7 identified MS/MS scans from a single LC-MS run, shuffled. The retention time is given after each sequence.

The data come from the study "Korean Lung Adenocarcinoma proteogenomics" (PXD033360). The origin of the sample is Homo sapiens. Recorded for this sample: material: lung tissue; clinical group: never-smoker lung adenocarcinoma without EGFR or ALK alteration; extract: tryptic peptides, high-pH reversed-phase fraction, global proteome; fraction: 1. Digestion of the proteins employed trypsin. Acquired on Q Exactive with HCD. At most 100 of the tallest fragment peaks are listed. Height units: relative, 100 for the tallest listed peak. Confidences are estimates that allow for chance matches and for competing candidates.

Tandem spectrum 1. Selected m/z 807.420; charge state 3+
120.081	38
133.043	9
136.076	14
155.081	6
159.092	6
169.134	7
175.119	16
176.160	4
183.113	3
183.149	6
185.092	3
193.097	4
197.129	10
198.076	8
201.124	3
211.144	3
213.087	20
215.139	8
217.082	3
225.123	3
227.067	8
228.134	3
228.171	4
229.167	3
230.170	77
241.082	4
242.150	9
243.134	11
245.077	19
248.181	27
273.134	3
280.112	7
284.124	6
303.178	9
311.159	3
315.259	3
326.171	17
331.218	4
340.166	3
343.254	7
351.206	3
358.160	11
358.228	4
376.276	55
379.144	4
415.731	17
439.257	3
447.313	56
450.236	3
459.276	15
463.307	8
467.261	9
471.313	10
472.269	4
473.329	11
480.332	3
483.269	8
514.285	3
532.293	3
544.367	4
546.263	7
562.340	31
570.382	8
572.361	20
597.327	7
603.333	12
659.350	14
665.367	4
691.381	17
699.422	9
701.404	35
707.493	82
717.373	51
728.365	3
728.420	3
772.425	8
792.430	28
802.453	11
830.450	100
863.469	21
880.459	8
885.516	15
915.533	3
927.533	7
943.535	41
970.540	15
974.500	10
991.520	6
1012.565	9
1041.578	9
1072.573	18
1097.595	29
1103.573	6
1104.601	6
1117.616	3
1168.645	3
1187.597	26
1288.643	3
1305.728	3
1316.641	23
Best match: (tmt)-TQLEELEDELQATEDAK(tmt)
Confidence: 0.99
Other possibilities: -
Peak identities: 376.276 -> y_1, 447.313 -> y_2, 562.340 -> y_3, 691.381 -> y_4, 792.430 -> y_5, 863.469 -> y_6, 991.520 -> y_7, 1104.601 -> y_8, 331.218 -> b_1, 459.276 -> b_2, 572.361 -> b_3, 701.404 -> b_4, 830.450 -> b_5, 943.535 -> b_6, 1072.573 -> b_7, 1187.597 -> b_8, 1316.641 -> b_9, 974.500 -> y_7-NH3, 544.367 -> a_3, 802.453 -> a_5, 915.533 -> a_6, 1288.643 -> a_9, 358.160 -> int LED, 230.170 -> tag ion
RT (min): 172.6

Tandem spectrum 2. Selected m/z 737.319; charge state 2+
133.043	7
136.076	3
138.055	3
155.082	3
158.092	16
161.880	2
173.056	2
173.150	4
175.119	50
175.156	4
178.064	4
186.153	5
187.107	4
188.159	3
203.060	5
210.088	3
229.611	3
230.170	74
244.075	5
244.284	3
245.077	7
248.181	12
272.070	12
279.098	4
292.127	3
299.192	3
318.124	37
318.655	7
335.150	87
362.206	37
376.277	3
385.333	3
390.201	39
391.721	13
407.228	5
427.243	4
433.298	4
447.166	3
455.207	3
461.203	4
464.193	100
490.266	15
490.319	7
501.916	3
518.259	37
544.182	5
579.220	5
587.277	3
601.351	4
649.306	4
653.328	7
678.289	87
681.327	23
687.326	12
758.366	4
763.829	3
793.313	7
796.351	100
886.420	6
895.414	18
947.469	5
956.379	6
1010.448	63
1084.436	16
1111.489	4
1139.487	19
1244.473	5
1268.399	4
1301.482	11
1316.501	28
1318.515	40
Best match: (tmt)-C(cam)QYDVDEC(cam)R
Confidence: 0.99
Other possibilities: -
Peak identities: 175.119 -> y_1, 335.150 -> y_2, 464.193 -> y_3, 579.220 -> y_4, 678.289 -> y_5, 793.313 -> y_6, 956.379 -> y_7, 1084.436 -> y_8, 390.201 -> b_1, 518.259 -> b_2, 681.327 -> b_3, 796.351 -> b_4, 895.414 -> b_5, 1010.448 -> b_6, 1139.487 -> b_7, 158.092 -> y_1-NH3, 318.124 -> y_2-NH3, 447.166 -> y_3-NH3, 362.206 -> a_1, 490.266 -> a_2, 653.328 -> a_3, 1111.489 -> a_7, 245.077 -> int DE, 279.098 -> int YD, 292.127 -> int QY, 133.043 -> imm(C(cam)), 136.076 -> imm(Y), 230.170 -> tag ion
RT (min): 93.1

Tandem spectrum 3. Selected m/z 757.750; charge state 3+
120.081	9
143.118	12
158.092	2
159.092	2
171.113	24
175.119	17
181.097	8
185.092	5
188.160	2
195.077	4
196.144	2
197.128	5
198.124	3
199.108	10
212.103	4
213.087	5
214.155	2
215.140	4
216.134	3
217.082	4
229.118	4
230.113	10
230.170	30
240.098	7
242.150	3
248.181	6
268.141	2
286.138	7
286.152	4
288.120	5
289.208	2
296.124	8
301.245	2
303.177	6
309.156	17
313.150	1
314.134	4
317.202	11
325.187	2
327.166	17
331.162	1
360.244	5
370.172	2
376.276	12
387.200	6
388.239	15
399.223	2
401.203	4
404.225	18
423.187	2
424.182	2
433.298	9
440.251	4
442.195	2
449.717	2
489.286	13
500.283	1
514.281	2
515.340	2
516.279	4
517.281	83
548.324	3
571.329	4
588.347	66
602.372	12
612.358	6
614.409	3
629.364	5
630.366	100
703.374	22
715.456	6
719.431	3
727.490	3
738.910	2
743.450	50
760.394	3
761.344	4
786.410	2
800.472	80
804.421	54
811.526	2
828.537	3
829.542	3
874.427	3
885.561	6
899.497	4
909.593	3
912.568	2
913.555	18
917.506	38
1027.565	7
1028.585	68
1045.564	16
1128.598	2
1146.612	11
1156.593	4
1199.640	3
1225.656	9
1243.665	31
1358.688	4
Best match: (tmt)-SAELLGLDPTQLTDALTQR
Confidence: 0.99
Other possibilities: -
Peak identities: 175.119 -> y_1, 303.177 -> y_2, 404.225 -> y_3, 588.347 -> y_5, 703.374 -> y_6, 804.421 -> y_7, 917.506 -> y_8, 1045.564 -> y_9, 1146.612 -> y_10, 1243.665 -> y_11, 1358.688 -> y_12, 317.202 -> b_1, 388.239 -> b_2, 517.281 -> b_3, 630.366 -> b_4, 743.450 -> b_5, 800.472 -> b_6, 913.555 -> b_7, 1028.585 -> b_8, 158.092 -> y_1-NH3, 286.152 -> y_2-NH3, 387.200 -> y_3-NH3, 500.283 -> y_4-NH3, 786.410 -> y_7-H2O, 899.497 -> y_8-H2O, 514.281 -> y_9-H2O²⁺, 1128.598 -> y_10-H2O, 1225.656 -> y_11-H2O, 612.358 -> b_4-H2O, 289.208 -> a_1, 360.244 -> a_2, 489.286 -> a_3, 602.372 -> a_4, 715.456 -> a_5, 885.561 -> a_7, 143.118 -> int LG-CO, 171.113 -> int LG, 181.097 -> int PT-H2O, 185.092 -> int DP-CO, 197.128 -> int LT-H2O, 199.108 -> int PT, 212.103 -> int TQ-H2O, 213.087 -> int DP, 214.155 -> int QL-CO, 215.140 -> int LT, 217.082 -> int TD, 229.118 -> int LD, 230.113 -> int TQ, 242.150 -> int QL, 286.138 -> int GLD, 288.120 -> int TDA, 296.124 -> int DPT-H2O, 309.156 -> int PTQ-H2O, 314.134 -> int DPT, 327.166 -> int PTQ, 399.223 -> int LGLD, 401.203 -> int LTDA, 440.251 -> int PTQL, 442.195 -> int DPTQ, 230.170 -> tag ion
RT (min): 175.8

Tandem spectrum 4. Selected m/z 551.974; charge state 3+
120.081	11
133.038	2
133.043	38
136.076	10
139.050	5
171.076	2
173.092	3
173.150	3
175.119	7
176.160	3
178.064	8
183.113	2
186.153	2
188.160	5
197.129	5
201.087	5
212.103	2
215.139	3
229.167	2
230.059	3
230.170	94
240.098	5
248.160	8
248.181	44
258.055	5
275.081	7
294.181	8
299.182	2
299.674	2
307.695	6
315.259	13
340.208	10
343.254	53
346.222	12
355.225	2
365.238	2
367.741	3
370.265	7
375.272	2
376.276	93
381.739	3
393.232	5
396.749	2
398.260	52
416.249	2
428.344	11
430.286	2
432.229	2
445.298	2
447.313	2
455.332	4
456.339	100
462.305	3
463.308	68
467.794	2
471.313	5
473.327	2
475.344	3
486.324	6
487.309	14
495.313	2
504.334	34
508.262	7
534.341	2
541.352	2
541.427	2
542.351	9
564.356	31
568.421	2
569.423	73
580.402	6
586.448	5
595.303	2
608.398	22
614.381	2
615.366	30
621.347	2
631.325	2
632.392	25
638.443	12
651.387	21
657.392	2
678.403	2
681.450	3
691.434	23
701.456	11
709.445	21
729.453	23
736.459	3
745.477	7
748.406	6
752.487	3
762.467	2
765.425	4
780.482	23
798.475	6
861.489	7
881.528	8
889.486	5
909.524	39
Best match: (tmt)-LILC(cam)C(cam)NSTSK(tmt)
Confidence: 0.99
Other possibilities: -
Peak identities: 376.276 -> y_1, 463.308 -> y_2, 564.356 -> y_3, 651.387 -> y_4, 765.425 -> y_5, 343.254 -> b_1, 456.339 -> b_2, 569.423 -> b_3, 729.453 -> b_4, 889.486 -> b_5, 445.298 -> y_2-H2O, 748.406 -> y_5-NH3, 315.259 -> a_1, 428.344 -> a_2, 541.427 -> a_3, 701.456 -> a_4, 861.489 -> a_5, 133.043 -> imm(C(cam)), 230.170 -> tag ion
RT (min): 134.1

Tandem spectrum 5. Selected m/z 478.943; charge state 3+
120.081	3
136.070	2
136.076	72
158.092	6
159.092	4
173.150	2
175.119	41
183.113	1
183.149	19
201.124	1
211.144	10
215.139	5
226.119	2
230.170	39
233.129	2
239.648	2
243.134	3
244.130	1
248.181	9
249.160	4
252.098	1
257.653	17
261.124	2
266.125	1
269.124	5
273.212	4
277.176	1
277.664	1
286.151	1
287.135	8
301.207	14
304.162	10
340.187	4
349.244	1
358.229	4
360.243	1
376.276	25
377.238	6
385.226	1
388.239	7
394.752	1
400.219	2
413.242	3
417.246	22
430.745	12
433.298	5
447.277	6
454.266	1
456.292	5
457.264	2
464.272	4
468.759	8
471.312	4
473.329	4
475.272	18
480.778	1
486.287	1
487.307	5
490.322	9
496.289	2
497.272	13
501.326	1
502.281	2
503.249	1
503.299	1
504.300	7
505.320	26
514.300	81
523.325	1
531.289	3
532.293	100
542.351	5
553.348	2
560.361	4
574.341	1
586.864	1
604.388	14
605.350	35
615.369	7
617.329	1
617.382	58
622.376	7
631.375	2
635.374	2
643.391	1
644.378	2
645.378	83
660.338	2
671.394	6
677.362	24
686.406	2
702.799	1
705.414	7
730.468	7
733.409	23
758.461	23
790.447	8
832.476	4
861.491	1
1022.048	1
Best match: (tmt)-ASSGLLYPLER
Confidence: 0.99
Other possibilities: -
Peak identities: 175.119 -> y_1, 304.162 -> y_2, 417.246 -> y_3, 514.300 -> y_4, 257.653 -> y_4²⁺, 677.362 -> y_5, 790.447 -> y_6, 480.778 -> y_8²⁺, 301.207 -> b_1, 388.239 -> b_2, 475.272 -> b_3, 532.293 -> b_4, 645.378 -> b_5, 758.461 -> b_6, 158.092 -> y_1-NH3, 286.151 -> y_2-H2O, 287.135 -> y_2-NH3, 400.219 -> y_3-NH3, 496.289 -> y_4-H2O, 497.272 -> y_4-NH3, 660.338 -> y_5-NH3, 457.264 -> b_3-H2O, 273.212 -> a_1, 360.243 -> a_2, 447.277 -> a_3, 504.300 -> a_4, 617.382 -> a_5, 730.468 -> a_6, 183.149 -> int PL-CO, 211.144 -> int PL, 215.139 -> int LE-CO, 233.129 -> int YP-CO, 243.134 -> int LE, 261.124 -> int YP, 340.187 -> int PLE, 503.249 -> int YPLE, 136.076 -> imm(Y), 230.170 -> tag ion
RT (min): 148.2

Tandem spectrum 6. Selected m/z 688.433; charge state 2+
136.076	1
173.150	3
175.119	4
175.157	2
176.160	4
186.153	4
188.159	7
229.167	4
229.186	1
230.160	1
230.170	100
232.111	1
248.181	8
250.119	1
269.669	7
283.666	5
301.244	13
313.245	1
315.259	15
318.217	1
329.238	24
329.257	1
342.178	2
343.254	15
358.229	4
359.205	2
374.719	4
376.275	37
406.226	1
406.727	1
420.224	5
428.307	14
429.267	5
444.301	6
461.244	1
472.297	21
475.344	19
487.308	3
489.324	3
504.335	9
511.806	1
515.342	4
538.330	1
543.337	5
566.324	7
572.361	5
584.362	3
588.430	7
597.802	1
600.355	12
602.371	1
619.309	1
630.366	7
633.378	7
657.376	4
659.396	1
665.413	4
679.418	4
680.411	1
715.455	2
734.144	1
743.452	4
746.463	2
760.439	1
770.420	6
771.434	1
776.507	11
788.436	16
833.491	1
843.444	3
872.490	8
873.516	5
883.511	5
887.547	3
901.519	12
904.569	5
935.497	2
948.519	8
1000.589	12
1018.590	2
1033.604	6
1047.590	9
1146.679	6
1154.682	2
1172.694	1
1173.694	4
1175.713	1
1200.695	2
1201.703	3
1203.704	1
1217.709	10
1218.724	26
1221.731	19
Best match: (tmt)-LEQSTIVK(tmt)
Confidence: 0.99
Other possibilities: -
Peak identities: 376.275 -> y_1, 475.344 -> y_2, 588.430 -> y_3, 776.507 -> y_5, 904.569 -> y_6, 1033.604 -> y_7, 343.254 -> b_1, 472.297 -> b_2, 600.355 -> b_3, 788.436 -> b_5, 901.519 -> b_6, 1000.589 -> b_7, 887.547 -> y_6-NH3, 770.420 -> b_5-H2O, 883.511 -> b_6-H2O, 315.259 -> a_1, 444.301 -> a_2, 572.361 -> a_3, 760.439 -> a_5, 230.170 -> tag ion
RT (min): 123.1

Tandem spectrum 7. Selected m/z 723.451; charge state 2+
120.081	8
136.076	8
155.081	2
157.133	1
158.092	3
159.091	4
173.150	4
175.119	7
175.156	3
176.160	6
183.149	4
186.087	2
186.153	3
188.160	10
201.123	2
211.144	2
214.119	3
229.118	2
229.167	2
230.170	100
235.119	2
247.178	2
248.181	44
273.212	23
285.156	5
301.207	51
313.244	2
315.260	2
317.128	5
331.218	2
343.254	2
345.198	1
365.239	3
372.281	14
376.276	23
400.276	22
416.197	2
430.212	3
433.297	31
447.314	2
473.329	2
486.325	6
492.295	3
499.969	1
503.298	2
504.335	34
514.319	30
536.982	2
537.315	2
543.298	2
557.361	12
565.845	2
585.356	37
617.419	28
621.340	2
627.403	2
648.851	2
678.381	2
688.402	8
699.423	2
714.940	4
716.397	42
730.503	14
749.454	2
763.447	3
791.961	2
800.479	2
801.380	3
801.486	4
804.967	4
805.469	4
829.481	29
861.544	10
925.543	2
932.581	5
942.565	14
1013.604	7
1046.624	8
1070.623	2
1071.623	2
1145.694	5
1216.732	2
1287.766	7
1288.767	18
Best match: (tmt)-AVNAMILAGK(tmt)
Confidence: 0.99
Other possibilities: -
Peak identities: 376.276 -> y_1, 433.297 -> y_2, 504.335 -> y_3, 617.419 -> y_4, 730.503 -> y_5, 861.544 -> y_6, 932.581 -> y_7, 1046.624 -> y_8, 1145.694 -> y_9, 301.207 -> b_1, 400.276 -> b_2, 514.319 -> b_3, 585.356 -> b_4, 716.397 -> b_5, 829.481 -> b_6, 942.565 -> b_7, 1013.604 -> b_8, 1070.623 -> b_9, 925.543 -> b_7-NH3, 273.212 -> a_1, 372.281 -> a_2, 486.325 -> a_3, 557.361 -> a_4, 688.402 -> a_5, 801.486 -> a_6, 714.940 -> precursor-NH3²⁺, 158.092 -> int NA-CO, 186.087 -> int NA, 214.119 -> int VN, 285.156 -> int VNA, 317.128 -> int NAM, 416.197 -> int VNAM, 430.212 -> int NAMI, 230.170 -> tag ion, 1071.623 -> b_9 iso1
RT (min): 149.1